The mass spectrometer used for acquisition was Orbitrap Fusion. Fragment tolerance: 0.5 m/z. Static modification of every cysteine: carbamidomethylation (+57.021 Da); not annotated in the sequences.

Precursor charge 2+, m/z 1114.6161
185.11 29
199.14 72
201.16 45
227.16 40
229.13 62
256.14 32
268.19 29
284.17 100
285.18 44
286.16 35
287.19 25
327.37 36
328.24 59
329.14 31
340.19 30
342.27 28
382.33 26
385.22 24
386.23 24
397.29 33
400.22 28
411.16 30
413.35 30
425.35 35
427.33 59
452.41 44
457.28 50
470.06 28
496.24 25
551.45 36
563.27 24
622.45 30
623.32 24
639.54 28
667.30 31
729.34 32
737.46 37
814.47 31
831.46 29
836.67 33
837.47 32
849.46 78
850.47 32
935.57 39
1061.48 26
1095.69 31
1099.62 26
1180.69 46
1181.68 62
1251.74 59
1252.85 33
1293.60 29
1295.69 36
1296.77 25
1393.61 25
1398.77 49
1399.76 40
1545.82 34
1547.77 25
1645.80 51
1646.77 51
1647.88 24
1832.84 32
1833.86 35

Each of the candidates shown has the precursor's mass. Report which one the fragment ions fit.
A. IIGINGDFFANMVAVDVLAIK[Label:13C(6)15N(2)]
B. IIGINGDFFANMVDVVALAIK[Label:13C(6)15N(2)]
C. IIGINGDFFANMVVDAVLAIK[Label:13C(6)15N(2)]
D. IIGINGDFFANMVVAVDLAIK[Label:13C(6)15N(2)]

C = IIGINGDFFANMVVDAVLAIK[Label:13C(6)15N(2)].

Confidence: confident
Marked peaks:
199.14  a(2)+
227.16  b(2)+
256.14  a(3)+
268.19  y(2)+
284.17  b(3)+
397.29  b(4)+
452.41  y(4)+
551.45  y(5)+
622.45  y(6)+
737.46  y(7)+
836.67  y(8)+
935.57  y(9)+
1180.69  y(11)+
1251.74  y(12)+
1252.85  y(12)+ isotope
1293.60  b(12)+
1398.77  y(13)+
1399.76  y(13)+ isotope
1545.82  y(14)+